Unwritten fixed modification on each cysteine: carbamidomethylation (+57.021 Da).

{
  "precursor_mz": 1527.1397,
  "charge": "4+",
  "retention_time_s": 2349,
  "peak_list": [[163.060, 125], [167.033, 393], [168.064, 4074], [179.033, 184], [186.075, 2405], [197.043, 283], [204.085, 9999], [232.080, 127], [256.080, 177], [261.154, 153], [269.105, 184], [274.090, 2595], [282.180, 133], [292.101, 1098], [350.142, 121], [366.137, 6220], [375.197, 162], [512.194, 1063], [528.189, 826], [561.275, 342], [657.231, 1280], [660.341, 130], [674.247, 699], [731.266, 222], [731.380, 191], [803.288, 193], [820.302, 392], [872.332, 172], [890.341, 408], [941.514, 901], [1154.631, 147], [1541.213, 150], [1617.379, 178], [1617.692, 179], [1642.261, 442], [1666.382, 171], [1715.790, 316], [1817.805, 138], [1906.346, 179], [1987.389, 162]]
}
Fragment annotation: nothing assigned
Best match: not identified
Neutral mass: 6104.530 Da

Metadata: Digestion: trypsin. MS2 fragmentation method: HCD.